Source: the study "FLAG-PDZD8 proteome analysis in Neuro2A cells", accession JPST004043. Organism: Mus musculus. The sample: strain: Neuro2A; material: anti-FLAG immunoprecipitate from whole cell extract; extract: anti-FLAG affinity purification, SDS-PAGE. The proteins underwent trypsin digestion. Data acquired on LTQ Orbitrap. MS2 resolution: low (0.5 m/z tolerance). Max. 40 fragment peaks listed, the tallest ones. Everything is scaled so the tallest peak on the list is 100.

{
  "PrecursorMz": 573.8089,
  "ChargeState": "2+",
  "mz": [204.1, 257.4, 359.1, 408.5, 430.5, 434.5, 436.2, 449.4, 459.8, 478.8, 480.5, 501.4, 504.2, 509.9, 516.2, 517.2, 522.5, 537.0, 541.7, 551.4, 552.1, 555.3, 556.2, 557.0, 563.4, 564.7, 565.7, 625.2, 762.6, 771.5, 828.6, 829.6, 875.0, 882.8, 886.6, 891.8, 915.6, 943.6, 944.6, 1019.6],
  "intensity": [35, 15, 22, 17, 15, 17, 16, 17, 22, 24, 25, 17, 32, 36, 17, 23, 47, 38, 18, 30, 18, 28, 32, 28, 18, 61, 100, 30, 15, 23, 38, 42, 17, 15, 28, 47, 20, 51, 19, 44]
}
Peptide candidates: {"[Carbamidomethyl]-SSSPVKKGDGK": "70%"}
Measured neutral mass: 1145.603 Da
Identified fragments: [(504.2, "y5"), (828.6, "y8"), (915.6, "y9"), (771.5, "b7"), (943.6, "b9"), (359.1, "y4-NH3"), (204.1, "y2 or a2"), (564.7, "prec-H2O++"), (944.6, "b9 M+1")]